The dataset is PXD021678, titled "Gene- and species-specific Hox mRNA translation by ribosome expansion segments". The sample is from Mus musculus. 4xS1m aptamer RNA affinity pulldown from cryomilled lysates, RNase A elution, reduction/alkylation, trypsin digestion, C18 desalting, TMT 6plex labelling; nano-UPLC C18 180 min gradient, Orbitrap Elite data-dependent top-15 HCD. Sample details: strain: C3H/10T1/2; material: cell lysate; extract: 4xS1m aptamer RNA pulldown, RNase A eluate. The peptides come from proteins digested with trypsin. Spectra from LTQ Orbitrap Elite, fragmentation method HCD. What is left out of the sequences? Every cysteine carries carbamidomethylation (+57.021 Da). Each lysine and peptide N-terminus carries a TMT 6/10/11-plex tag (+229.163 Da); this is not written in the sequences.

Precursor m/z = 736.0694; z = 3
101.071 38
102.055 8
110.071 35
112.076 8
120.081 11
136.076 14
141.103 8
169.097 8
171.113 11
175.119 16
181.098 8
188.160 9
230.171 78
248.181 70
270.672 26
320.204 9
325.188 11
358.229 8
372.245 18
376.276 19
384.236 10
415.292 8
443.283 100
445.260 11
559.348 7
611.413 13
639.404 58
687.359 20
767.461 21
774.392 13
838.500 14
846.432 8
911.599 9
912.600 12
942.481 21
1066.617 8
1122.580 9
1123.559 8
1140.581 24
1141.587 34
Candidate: AAAPVQAVEPTPASPWTQR
Match probability: 99%
Mods: only the fixed ones | Precursor mass error: +5.4 ppm | Bond coverage: 10 of 18 | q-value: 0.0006 | Measured neutral mass: 2205.186 Da | Order not shown by the fragments: A1-A2, P4-V5, V8-E9, P10-T11, P12-A13, P15-Q18
Fragment assignments: 101.071 [Imm-Q] | 102.055 [Imm-E] | 141.103 [internal AP-CO] | 169.097 [internal AP] | 171.113 [internal AV] | 175.119 [y1] | 230.171 [cleaved tag] | 325.188 [internal PVQ] | 372.245 [b2] | 415.292 [a3] | 443.283 [b3] | 611.413 [a5] | 639.404 [b5] | 687.359 [y5] | 767.461 [b6] | 774.392 [y6] | 838.500 [b7] | 942.481 [y8] | 1066.617 [b9] | 1122.580 [y10-H2O] | 1123.559 [y10-NH3] | 1140.581 [y10]